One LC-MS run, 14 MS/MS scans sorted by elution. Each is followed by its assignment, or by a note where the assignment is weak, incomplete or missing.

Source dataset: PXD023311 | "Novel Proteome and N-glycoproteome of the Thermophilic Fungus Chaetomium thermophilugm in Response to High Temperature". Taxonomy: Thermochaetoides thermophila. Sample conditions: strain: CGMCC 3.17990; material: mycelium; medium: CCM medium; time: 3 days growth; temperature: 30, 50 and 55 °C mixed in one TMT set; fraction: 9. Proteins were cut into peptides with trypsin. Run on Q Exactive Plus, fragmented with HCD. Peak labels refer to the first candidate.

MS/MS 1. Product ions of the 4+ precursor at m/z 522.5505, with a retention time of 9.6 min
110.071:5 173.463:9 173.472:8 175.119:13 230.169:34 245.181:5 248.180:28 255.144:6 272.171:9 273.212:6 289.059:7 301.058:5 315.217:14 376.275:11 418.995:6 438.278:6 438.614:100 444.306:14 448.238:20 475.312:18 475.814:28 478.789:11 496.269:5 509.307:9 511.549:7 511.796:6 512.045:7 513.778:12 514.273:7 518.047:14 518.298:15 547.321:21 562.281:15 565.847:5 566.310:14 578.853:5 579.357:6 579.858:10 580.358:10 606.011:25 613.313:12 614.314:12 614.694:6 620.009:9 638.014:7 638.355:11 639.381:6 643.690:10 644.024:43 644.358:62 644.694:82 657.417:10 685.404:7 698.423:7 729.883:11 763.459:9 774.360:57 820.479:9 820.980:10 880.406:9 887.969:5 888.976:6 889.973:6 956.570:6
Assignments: 175.119 y1 +R, 272.171 y2 +P, 315.217 y3(2+) +K[TMT6plex], 956.570 y6 +PTE, 478.789 y6(2+), 657.417 y7(2+) +K[TMT6plex], 438.614 y7(3+), 763.459 y9(2+) +PD, 509.307 y9(3+), 820.479 y10(2+) +N, 547.321 y10(3+), 448.238 b1 +[TMT6plex]-W[Dioxidation], 562.281 b2 +N, 774.360 b4 +PD, 566.310 b5(2+) +K[TMT6plex], 729.883 b8(2+) +PTE, 606.011 b9(3+) +K[TMT6plex], 638.355 b10(3+) +P, 255.144 y2-NH3, 518.047 parent-H2O(4+), 518.298 parent-NH3(4+), 685.404 int K[TMT6plex]PTE, 230.169 tag ion, 820.980 y10(2+) M+1
Possible sequences:
1. [TMT6plex]-W[Dioxidation]NPDK[TMT6plex]PTEK[TMT6plex]PR - 90%
Molecular formula: C85[13C]12H154N21[15N]3O26
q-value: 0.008

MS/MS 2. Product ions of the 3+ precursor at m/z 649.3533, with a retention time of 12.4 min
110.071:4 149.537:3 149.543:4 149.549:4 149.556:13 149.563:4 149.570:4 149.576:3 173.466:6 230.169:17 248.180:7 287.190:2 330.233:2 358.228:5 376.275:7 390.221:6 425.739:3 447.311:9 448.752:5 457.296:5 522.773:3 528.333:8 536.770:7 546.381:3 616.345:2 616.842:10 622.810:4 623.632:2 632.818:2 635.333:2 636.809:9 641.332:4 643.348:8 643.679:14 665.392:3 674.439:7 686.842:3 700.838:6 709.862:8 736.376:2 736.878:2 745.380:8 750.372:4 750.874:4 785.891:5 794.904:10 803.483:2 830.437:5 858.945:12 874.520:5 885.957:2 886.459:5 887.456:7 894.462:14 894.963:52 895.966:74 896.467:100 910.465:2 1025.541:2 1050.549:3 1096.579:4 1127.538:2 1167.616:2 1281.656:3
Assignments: 376.275 y1 +K[TMT6plex], 447.311 y2 +A, 546.381 y3 +V, 674.439 y4 +Q, 803.483 y5 +E, 874.520 y6 +A, 1025.541 y7 +E[Cation:Na], 1096.579 y8 +A, 1167.616 y9 +A, 1281.656 y10 +N, 641.332 y10(2+), 709.862 y11(2+) +H, 745.380 y12(2+) +A, 830.437 y14(2+) +AV, 287.190 b1 +[TMT6plex]-G, 358.228 b2 +A, 457.296 b3 +V, 528.333 b4 +A, 665.392 b5 +H, 390.221 b6(2+) +N, 425.739 b7(2+) +A, 536.770 b9(2+) +AE[Cation:Na], 636.809 b11(2+) +AE, 700.838 b12(2+) +Q, 750.372 b13(2+) +V, 785.891 b14(2+) +A, 632.818 y10-NH3(2+), 736.376 y12-H2O(2+), 330.233 a2, 643.348 parent-H2O(3+), 643.679 parent-NH3(3+), 110.071 imm. H, 230.169 tag ion, 736.878 y12-H2O(2+) M+1, 750.874 b13(2+) M+1
Possible sequences:
1. [TMT6plex]-GAVAHNAAEAEQVAK[TMT6plex] plus a sodium ion in place of a proton (+21.982 Da), site not determined - 90%

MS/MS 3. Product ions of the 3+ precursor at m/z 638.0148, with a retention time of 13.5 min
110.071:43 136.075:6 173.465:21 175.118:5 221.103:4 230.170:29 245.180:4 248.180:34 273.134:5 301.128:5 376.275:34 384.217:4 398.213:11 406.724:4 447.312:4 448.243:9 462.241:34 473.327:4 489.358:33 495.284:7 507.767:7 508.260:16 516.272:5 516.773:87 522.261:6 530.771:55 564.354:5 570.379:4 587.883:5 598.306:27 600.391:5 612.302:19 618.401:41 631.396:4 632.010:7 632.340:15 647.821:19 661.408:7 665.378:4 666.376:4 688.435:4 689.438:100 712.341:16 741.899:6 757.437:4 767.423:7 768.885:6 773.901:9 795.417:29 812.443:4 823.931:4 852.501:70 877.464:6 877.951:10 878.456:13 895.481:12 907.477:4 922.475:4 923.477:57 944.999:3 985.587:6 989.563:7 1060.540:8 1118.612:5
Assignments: 376.275 y1 +K[TMT6plex], 489.358 y2 +L, 245.180 y2(2+), 618.401 y3 +E, 689.438 y4 +A, 852.501 y5 +Y, 989.563 y6 +H, 495.284 y6(2+), 666.376 b3 +[TMT6plex]-EH[Carbamidomethyl]L, 795.417 b4 +E, 398.213 b4(2+), 923.477 b5 +Q, 462.241 b5(2+), 1060.540 b6 +H, 530.771 b6(2+), 612.302 b7(2+) +Y, 647.821 b8(2+) +A, 712.341 b9(2+) +E, 768.885 b10(2+) +L, 600.391 y3-H2O, 522.261 b6-NH3(2+), 767.423 a4, 895.481 a5, 632.010 parent-H2O(3+), 632.340 parent-NH3(3+), 273.134 int HY-CO, 301.128 int HY, 110.071 imm. H, 136.075 imm. Y, 230.170 tag ion
Possible sequences:
1. [TMT6plex]-EH[Carbamidomethyl]LEQHYAELK[TMT6plex] - 60%
2. [TMT6plex]-E[Carbamidomethyl]HLEQHYAELK[TMT6plex] - 15%

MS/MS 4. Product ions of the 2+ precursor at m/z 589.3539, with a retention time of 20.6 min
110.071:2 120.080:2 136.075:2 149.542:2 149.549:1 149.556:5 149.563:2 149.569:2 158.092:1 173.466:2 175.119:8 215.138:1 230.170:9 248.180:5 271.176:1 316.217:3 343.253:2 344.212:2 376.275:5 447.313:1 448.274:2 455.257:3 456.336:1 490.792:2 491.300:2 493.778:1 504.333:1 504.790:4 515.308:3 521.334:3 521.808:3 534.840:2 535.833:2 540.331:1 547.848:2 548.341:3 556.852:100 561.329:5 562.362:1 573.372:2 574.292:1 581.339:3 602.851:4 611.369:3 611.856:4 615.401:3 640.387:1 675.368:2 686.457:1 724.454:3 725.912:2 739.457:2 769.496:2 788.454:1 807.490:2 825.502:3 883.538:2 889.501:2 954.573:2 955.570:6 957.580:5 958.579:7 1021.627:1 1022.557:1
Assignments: 175.119 y1 +R, 573.372 y5, 686.457 y6 +L, 344.212 b1 +[TMT6plex]-N, 675.368 b4 +M[Oxidation]LA, 788.454 b5 +L, 889.501 b6 +T, 158.092 y1-NH3, 271.176 y2-NH3, 769.496 y7-CH4SO, 540.331 b3-CH4SO, 611.369 b4-CH4SO, 724.454 b5-CH4SO, 825.502 b6-CH4SO, 316.217 a1, 556.852 parent-CH4SO(2+), 230.170 tag ion
Possible sequences:
1. [TMT6plex]-NM[Oxidation]LALTLR as its M+1 isotope - 90%
Molecular formula: C48[13C]4H94N13[15N]O14S
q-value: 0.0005

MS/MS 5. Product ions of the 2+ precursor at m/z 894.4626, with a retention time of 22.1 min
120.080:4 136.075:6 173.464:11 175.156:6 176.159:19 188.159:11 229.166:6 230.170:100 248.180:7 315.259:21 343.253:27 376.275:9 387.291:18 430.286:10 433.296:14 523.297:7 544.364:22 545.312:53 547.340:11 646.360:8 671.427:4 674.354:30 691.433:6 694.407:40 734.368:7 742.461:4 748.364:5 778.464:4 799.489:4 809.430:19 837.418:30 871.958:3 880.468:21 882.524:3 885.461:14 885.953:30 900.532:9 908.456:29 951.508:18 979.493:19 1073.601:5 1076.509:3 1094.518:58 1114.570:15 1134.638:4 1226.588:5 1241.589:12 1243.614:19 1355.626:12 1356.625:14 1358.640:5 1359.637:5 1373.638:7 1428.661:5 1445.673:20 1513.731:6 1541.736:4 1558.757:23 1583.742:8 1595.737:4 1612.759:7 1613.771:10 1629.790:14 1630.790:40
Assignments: none
Possible sequences: unassigned

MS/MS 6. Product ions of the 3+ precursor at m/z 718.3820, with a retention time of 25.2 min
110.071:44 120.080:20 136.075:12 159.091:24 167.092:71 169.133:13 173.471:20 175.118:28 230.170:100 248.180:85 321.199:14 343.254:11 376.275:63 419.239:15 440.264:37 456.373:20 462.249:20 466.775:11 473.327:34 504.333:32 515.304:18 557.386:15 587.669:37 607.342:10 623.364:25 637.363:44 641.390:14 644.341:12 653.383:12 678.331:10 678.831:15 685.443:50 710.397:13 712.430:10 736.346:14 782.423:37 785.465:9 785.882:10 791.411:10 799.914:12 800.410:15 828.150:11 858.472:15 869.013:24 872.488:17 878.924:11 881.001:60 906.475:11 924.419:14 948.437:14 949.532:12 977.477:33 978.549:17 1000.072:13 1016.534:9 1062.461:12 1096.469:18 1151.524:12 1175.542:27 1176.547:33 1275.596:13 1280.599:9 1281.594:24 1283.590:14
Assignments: 175.118 y1 +R, 1062.461 y8, 1175.542 y9 +L, 557.386 b3 +[TMT6plex]-TLL, 685.443 b4 +Q, 440.264 b5(2+) +H[Carbamidomethyl], 110.071 imm. H, 230.170 tag ion, 1176.547 y9 M+1
Possible sequences:
1. [TMT6plex]-TLLQH[Carbamidomethyl]VLDNQEQIC[Carbamidomethyl]R - 40%

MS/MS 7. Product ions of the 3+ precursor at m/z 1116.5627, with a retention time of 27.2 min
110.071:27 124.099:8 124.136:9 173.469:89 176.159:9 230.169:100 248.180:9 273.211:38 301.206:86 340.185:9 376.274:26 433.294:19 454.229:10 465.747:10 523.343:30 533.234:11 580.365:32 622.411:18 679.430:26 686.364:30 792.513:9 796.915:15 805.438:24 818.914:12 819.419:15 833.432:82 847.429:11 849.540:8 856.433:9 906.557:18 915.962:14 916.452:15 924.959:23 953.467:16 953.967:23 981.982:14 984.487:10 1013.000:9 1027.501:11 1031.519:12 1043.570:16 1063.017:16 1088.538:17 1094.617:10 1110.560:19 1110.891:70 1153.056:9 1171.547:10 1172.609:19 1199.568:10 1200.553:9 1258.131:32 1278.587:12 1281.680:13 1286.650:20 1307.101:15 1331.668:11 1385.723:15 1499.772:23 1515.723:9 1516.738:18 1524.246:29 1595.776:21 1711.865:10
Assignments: 376.274 y1 +K[TMT6plex], 523.343 y2 +F, 622.411 y3 +V, 849.540 y5 +NI, 1711.865 y12, 856.433 y12(2+), 924.959 y13(2+) +H, 981.982 y14(2+) +N, 1031.519 y15(2+) +V, 1088.538 y16(2+) +N, 1153.056 y17(2+) +E, 1258.131 y19(2+) +PI, 1331.668 y20(2+) +F, 1524.246 y24(2+), 301.206 b1 +[TMT6plex]-A, 686.364 b5, 833.432 b6 +F, 1043.570 b8 +PI, 1172.609 b9 +E, 1286.650 b10 +N, 1385.723 b11 +V, 1499.772 b12 +N, 818.914 b13(2+) +H, 953.467 b15(2+) +PD[Carbamidomethyl], 1199.568 b19(2+), 1307.101 b21(2+) +TN, 847.429 y12-H2O(2+), 915.962 y13-H2O(2+), 916.452 y13-NH3(2+), 1515.723 y24-NH3(2+), 273.211 a1, 805.438 a6, 1110.560 parent-H2O(3+), 1110.891 parent-NH3(3+), 340.185 int PIE, 454.229 int PIEN, 533.234 int PSSNF, 110.071 imm. H, 230.169 tag ion, 819.419 b13(2+) M+1, 953.967 b15(2+) M+1
Possible sequences:
1. [TMT6plex]-APSSNFPIENVNHPD[Carbamidomethyl]FAC[Carbamidomethyl]NTNIVFK[TMT6plex] - 30%

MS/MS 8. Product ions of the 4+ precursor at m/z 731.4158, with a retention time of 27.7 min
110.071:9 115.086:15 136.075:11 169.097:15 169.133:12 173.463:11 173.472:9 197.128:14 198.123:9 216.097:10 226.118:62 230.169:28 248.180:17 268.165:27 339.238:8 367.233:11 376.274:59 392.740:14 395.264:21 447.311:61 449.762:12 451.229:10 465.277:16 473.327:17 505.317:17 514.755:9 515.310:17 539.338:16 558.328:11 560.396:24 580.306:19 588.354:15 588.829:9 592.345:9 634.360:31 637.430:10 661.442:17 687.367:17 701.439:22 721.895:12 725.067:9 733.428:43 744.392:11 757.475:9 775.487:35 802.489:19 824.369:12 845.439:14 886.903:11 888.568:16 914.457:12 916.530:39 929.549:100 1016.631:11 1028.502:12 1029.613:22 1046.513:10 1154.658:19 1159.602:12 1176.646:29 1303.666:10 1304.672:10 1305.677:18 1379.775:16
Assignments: 376.274 y1 +K[TMT6plex], 505.317 y2 +E, 634.360 y3 +E, 733.428 y4 +V, 929.549 y6 +PV, 465.277 y6(2+), 1154.658 y8 +PQ, 1379.775 y10 +PQ, 588.354 b4, 701.439 b5 +I, 802.489 b6 +T, 916.530 b7 +N, 1029.613 b8 +L, 1176.646 b9 +M[Oxidation], 473.327 a3, 268.165 int PAV, 367.233 int PAVV, 451.229 int PQPQ, 592.345 int PAVVPQ, 230.169 tag ion
Possible sequences:
1. [TMT6plex]-IASSITNLM[Oxidation]PAVVPQPQPVVEEK[TMT6plex] as its M+1 isotope - 99%
Molecular formula: C125[13C]8H223N29[15N]2O39S
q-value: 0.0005

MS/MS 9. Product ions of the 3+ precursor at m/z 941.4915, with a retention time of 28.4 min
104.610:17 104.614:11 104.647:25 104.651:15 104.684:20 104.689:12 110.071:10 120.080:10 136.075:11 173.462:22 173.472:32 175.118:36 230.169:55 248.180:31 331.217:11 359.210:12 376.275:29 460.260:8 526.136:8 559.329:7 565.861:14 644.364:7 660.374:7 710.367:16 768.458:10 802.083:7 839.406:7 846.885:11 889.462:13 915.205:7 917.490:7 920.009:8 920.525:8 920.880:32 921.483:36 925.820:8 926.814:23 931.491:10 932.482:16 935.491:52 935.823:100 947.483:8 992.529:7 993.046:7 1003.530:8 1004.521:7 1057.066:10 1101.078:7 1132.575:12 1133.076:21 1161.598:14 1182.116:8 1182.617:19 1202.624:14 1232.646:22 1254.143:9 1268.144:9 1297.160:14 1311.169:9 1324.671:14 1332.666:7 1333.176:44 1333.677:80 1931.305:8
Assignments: 175.118 y1 +R, 710.367 y6, 839.406 y7 +E, 846.885 y16(2+), 1132.575 y19(2+) +TLK[TMT6plex], 1182.116 y20(2+) +V, 1232.646 y21(2+) +T, 359.210 b1 +[TMT6plex]-E, 460.260 b2 +T, 559.329 b3 +V, 660.374 b4 +T, 565.861 b6(2+) +LK[TMT6plex], 992.529 b15(2+), 1057.066 b16(2+) +E, 1202.624 b19(2+) +SFG, 1268.144 b20(2+) +M, 1324.671 b21(2+) +I, 331.217 a1, 935.491 parent-H2O(3+), 935.823 parent-NH3(3+), 120.080 imm. F, 230.169 tag ion, 1133.076 y19(2+) M+1, 1182.617 y20(2+) M+1
Possible sequences:
1. [TMT6plex]-ETVTLK[TMT6plex]PGASVFGSEESFGMIR with a sodium ion in place of a proton (+21.982 Da); the site is not settled - 40%

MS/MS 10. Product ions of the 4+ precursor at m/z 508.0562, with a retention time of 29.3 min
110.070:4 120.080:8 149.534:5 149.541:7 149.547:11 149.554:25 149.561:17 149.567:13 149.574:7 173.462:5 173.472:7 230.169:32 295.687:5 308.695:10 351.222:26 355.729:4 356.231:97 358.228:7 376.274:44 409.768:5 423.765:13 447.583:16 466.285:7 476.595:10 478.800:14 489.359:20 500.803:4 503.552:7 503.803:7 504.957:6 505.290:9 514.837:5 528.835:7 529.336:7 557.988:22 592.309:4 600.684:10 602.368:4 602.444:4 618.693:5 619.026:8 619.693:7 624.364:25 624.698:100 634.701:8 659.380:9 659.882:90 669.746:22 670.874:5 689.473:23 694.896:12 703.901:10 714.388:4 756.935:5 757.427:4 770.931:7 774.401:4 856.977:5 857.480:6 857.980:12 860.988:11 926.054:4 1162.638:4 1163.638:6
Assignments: 376.274 y1 +K[TMT6plex], 489.359 y2 +I, 602.444 y3 +L, 689.473 y4 +S, 358.228 b1 +[TMT6plex]-Q, 423.765 b3(2+) +MK[TMT6plex], 528.835 b5(2+) +PL, 602.368 b6(2+) +F, 670.874 b7(2+) +D[Cation:Na], 714.388 b8(2+) +S, 770.931 b9(2+) +L, 503.552 parent-H2O(4+), 503.803 parent-NH3(4+), 120.080 imm. F, 230.169 tag ion, 529.336 b5(2+) M+1
Possible sequences:
1. [TMT6plex]-QMK[TMT6plex]PLFDSLIK[TMT6plex], carrying a sodium ion in place of a proton (+21.982 Da) at an undetermined site - 90%

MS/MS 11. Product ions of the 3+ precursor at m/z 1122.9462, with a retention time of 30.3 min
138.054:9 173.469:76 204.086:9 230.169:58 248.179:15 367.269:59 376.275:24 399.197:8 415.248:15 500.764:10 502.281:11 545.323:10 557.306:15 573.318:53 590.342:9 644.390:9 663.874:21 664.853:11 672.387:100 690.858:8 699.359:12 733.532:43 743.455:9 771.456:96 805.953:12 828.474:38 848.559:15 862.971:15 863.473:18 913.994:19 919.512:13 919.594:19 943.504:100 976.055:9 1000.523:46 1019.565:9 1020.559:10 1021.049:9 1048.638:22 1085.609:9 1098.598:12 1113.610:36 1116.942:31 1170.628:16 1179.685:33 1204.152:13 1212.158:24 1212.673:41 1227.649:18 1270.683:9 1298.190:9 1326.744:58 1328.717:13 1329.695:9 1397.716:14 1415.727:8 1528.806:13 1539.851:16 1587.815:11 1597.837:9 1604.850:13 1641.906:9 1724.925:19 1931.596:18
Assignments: 376.275 y1 +K[TMT6plex], 733.532 y2 +K[TMT6plex], 367.269 y2(2+), 848.559 y3 +D, 919.594 y4 +A, 1048.638 y5 +E, 1179.685 y6 +M, 590.342 y6(2+), 1326.744 y7 +F, 663.874 y7(2+), 1539.851 y9 +NV, 805.953 y10(2+) +A, 1724.925 y11 +N, 862.971 y11(2+), 919.512 y12(2+) +I, 976.055 y13(2+) +L, 1019.565 y14(2+) +S, 1098.598 y16(2+) +GT, 1212.158 y19(2+) +GLG, 1298.190 y21(2+) +GN[Deamidated], 415.248 b2 +[TMT6plex]-GQ, 502.281 b3 +S, 573.318 b4 +A, 672.387 b5 +V, 771.456 b6 +V, 828.474 b7 +G, 943.504 b8 +N[Deamidated], 1000.523 b9 +G, 1113.610 b10 +L, 1170.628 b11 +G, 1227.649 b12 +G, 1415.727 b14 +TS, 1528.806 b15 +L, 1641.906 b16 +I, 1397.716 b14-H2O, 545.323 a4, 644.390 a5, 743.455 a6, 1085.609 a10, 1116.942 parent-NH3(3+), 399.197 int NANV, 230.169 tag ion, 863.473 y11(2+) M+1
Possible sequences:
1. [TMT6plex]-GQSAVVGN[Deamidated]GLGGTSLINANVFMEADK[TMT6plex]K[TMT6plex] as its M+1 isotope - 90%
Molecular formula: C138[13C]12H248N35[15N]3O46S

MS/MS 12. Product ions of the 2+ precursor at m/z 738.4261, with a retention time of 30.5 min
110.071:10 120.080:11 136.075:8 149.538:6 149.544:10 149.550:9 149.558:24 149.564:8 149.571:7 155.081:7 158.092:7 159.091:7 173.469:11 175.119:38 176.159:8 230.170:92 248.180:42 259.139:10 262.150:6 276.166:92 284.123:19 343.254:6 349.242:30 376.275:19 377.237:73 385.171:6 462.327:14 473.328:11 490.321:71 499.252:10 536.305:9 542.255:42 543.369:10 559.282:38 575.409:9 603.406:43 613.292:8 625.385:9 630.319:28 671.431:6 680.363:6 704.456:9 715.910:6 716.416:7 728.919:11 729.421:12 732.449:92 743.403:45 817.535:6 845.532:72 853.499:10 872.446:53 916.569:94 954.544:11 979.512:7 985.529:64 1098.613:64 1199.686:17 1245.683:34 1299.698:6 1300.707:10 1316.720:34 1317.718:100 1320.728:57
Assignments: 175.119 y1 +R, 276.166 y2 +T, 559.282 y5 +PGE, 630.319 y6 +A, 743.403 y7 +L, 872.446 y8 +E, 985.529 y9 +I, 1098.613 y10 +L, 377.237 b1 +[TMT6plex]-F, 490.321 b2 +L, 603.406 b3 +I, 732.449 b4 +E, 845.532 b5 +L, 916.569 b6 +A, 1199.686 b9 +PGE, 158.092 y1-NH3, 259.139 y2-NH3, 542.255 y5-NH3, 613.292 y6-NH3, 349.242 a1, 462.327 a2, 575.409 a3, 704.456 a4, 817.535 a5, 728.919 parent-H2O(2+), 155.081 int PG, 284.123 int PGE, 385.171 int PGET, 120.080 imm. F, 230.170 tag ion, 729.421 parent-H2O(2+) M+1
Possible sequences:
1. [TMT6plex]-FLIELAPGETR as its M+1 isotope - 99%
Molecular formula: C65[13C]4H112N15[15N]O19
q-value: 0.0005

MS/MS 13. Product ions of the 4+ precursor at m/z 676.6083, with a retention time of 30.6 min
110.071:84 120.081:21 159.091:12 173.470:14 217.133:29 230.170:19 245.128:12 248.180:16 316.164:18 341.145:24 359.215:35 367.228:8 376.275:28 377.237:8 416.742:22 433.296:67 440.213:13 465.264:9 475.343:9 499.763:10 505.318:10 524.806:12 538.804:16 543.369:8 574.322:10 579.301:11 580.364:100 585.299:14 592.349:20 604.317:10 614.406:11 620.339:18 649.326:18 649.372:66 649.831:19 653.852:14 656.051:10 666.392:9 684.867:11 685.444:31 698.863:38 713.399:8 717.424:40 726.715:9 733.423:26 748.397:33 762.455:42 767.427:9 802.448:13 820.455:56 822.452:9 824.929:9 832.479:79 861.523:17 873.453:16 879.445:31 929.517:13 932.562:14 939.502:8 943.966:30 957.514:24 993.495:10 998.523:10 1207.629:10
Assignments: 376.275 y1 +K[TMT6plex], 433.296 y2 +G, 580.364 y3 +F, 717.424 y4 +H, 359.215 y4(2+), 1207.629 y8, 604.317 y8(2+), 653.852 y9(2+) +V, 824.929 y12(2+) +DQV, 873.453 y13(2+) +P, 377.237 b1 +[TMT6plex]-F, 620.339 b3 +WG, 733.423 b4 +I, 820.455 b5 +S, 957.514 b6 +H, 585.299 b8(2+) +PD, 649.326 b9(2+) +Q, 698.863 b10(2+) +V, 748.397 b11(2+) +V, 879.445 b13(2+) +FD, 943.966 b14(2+) +E, 993.495 b15(2+) +V, 802.448 b5-H2O, 939.502 b6-H2O, 592.349 a3, 929.517 a6, 341.145 int PDQ, 440.213 int PDQV, 110.071 imm. H, 120.081 imm. F, 159.091 imm. W, 230.170 tag ion, 649.831 b9(2+) M+1
Possible sequences:
1. [TMT6plex]-FWGISHPDQVVFDEVHFGK[TMT6plex] as its M+1 isotope - 99%
Molecular formula: C123[13C]8H186N28[15N]2O32
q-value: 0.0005

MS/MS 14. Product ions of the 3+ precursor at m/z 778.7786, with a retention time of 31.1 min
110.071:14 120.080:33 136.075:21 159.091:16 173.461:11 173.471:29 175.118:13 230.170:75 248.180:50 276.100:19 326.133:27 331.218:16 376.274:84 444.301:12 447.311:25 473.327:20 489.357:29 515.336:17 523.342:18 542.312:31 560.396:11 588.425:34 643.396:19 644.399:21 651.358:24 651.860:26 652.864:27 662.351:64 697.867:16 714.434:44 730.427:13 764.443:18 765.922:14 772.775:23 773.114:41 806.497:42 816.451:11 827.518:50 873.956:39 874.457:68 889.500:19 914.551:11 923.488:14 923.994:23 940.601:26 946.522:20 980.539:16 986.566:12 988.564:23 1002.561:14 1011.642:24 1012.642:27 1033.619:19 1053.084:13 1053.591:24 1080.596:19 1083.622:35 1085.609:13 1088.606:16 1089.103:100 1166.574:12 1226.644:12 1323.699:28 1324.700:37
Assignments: 376.274 y1 +K[TMT6plex], 489.357 y2 +I, 588.425 y3 +V, 1226.644 y9, 1323.699 y10 +P, 662.351 y10(2+), 697.867 y11(2+) +A, 1002.561 y17(2+), 331.218 b1 +[TMT6plex]-T, 444.301 b2 +L, 515.336 b3 +A, 643.396 b4 +Q, 714.434 b5 +A, 827.518 b6 +L, 940.601 b7 +L, 1011.642 b8 +A, 772.775 parent-H2O(3+), 230.170 tag ion, 773.114 parent-H2O(3+) M+1, 1012.642 b8 M+1, 1324.700 y10 M+1
Possible sequences:
1. [TMT6plex]-TLAQALLAPPSSETDVIK[TMT6plex] + a sodium ion in place of a proton (+21.982 Da) (site open) - 90%